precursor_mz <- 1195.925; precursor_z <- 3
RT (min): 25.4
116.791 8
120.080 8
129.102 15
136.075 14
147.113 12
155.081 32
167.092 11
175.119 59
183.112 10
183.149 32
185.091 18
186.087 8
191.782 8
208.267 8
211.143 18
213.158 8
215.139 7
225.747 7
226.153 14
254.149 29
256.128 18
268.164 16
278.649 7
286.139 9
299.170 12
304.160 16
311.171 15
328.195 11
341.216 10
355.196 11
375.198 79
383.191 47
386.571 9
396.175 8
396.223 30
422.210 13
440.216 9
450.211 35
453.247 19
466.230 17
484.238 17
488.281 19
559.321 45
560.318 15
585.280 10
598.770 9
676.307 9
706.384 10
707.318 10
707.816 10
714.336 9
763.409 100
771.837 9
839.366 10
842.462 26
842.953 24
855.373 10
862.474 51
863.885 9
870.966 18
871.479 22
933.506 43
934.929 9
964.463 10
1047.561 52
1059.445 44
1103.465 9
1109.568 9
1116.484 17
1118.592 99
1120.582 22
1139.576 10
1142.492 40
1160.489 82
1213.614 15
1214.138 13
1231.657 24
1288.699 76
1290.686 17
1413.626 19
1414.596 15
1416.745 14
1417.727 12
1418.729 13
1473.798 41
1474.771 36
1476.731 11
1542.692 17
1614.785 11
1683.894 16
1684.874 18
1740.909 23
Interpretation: TPGH(+57.02)PEYGYTPGVETTTGPLGQGIANAVGFAIAER
Match confidence: 65%
Identified fragments: Imm-F 120.080, Imm-Y 136.075, int PG 155.081, y1 175.119, int PL-28 183.149, int GQ 186.087, int PL 211.143, int PGV 254.149, b3 256.128, int GPL 268.164, int GVE 286.139, int LGQ 299.170, y2 304.160, int TPGV 355.196, y3 375.198, int PGVE 383.191, int PLGQ 396.223, a4 422.210, b4 450.211, int PLGQG 453.247, int PGVET 484.238, y4 488.281, y5 559.321, b6 676.307, y6 706.384, b13(2+) 707.318, b13(2+) 13C 707.816, y7 763.409, b14(2+) 771.837, b7 839.366, y17(2+) 842.462, y8 862.474, b16-18(2+) 863.885, y18(2+) 870.966, y9 933.506, y10 1047.561, b9 1059.445, y11 1118.592, b10-18 1142.492, b10 1160.489, y25(2+) 1213.614, y12 1231.657, y13 1288.699, b13 1413.626, y14 1416.745, y15 1473.798, b14 1542.692, y17 1683.894, y18 1740.909

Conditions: Proteolysis was carried out with trypsin. The spectra come from Q Exactive HF, and fragmentation was by HCD.